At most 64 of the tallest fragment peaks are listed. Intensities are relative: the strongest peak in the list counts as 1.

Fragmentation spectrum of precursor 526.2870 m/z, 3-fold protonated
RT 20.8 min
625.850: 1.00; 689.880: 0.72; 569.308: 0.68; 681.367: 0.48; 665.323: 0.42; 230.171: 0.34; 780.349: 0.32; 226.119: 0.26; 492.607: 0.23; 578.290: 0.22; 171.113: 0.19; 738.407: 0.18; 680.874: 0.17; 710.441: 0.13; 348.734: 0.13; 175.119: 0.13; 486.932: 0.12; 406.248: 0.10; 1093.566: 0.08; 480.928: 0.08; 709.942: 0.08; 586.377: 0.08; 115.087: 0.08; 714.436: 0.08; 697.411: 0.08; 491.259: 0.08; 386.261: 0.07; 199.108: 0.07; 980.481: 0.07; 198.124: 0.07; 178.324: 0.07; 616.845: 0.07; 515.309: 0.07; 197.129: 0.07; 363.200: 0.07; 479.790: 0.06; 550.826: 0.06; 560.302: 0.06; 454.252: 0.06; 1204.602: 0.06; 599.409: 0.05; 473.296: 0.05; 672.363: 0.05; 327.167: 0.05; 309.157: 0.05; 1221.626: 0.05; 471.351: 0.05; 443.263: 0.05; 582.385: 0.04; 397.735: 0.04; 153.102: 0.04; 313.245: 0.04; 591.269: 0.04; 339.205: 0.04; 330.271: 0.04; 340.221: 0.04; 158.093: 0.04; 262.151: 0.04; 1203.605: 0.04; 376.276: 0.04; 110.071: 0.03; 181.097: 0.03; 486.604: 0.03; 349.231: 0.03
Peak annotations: 158.093 [y(1)-NH3], 171.113 [a(2)], 175.119 [y(1)], 181.097 [b(2)-H2O], 198.124 [internal PQ-CO], 199.108 [b(2)], 226.119 [internal PQ], 230.171 [cleaved tag], 262.151 [y(2)], 309.157 [b(3)-H2O], 327.167 [b(3)], 339.205 [internal PQL], 363.200 [y(3)], 471.351 [internal LK[TMT6plex]], 473.296 [internal K[TMT6plex]D], 491.259 [y(4)], 492.607 [y(11)^3], 560.302 [y(8)-H2O^2], 569.308 [y(8)^2], 578.290 [y(5)], 586.377 [internal LK[TMT6plex]D], 599.409 [internal QLK[TMT6plex]], 616.845 [y(9)-H2O^2], 625.850 [y(9)^2], 665.323 [y(6)], 680.874 [y(10)-H2O^2], 681.367 [y(10)-NH3^2], 689.880 [y(10)^2], 714.436 [internal QLK[TMT6plex]D], 738.407 [y(11)^2], 780.349 [y(7)]
Likeliest peptide: TPQLK[TMT6plex]DSSQTSR
Probability correct: 0.99
Mods: a TMT 6/10/11-plex tag on K5; Formula: C62[13C]4H114N19[15N]O24; Calculated mass: 1575.8419 Da; Precursor mass error: -1.8 ppm; Bond coverage: 11 of 11; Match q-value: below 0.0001; Source protein: La-related protein 1 (LARP1, Q6PKG0); Position in protein: 788-799; Organism: Homo sapiens; Neutral mass: 1575.839 Da; Stretches of unproven order: none

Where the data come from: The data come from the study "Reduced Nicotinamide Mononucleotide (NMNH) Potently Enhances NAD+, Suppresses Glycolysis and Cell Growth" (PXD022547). The material is from Homo sapiens. Conditions of this sample: material: cultured cells. Proteolysis: trypsin. Mass spectrometer Orbitrap Fusion Lumos, fragmentation HCD.